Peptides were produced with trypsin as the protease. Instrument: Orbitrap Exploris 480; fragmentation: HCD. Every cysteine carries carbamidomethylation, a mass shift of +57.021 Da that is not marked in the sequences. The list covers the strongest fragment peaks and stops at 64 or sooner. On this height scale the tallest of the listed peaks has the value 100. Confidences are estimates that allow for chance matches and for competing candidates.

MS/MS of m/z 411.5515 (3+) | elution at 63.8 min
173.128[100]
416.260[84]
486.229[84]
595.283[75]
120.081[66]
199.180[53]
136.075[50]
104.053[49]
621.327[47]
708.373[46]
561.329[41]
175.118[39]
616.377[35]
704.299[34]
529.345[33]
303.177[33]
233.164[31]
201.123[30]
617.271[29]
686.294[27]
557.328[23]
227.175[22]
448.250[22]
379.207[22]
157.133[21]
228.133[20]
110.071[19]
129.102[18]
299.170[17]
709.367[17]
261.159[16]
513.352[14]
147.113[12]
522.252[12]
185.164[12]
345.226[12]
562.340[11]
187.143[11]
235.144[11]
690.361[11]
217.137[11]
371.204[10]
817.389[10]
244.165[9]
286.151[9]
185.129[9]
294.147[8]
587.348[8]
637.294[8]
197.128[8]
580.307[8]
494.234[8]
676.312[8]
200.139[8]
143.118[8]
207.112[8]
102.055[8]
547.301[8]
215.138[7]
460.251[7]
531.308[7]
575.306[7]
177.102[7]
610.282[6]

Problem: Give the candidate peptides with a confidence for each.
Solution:
#1 RDVDMSLLQR - 99%

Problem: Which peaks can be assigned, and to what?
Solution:
y3	416.260
b4	486.229
M immonium	104.053
y1	175.118
y5	616.377
b6	704.299
y4	529.345
y2	303.177
b5	617.271
b6-18	686.294
b3	371.204
b7	817.389
y2-17	286.151
a6	676.312
b3-18^2	177.102

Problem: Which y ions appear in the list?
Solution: y1, y2, y3, y4 and y5.

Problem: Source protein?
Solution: DUF427 domain-containing protein (RL3393, Q1MDU6, Rhizobium johnstonii), residues 56 to 65 (other genes whose proteins hold it: 8).

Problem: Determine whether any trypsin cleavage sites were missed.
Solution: 1: after R1.

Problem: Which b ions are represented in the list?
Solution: b3, b4, b5, b6 and b7.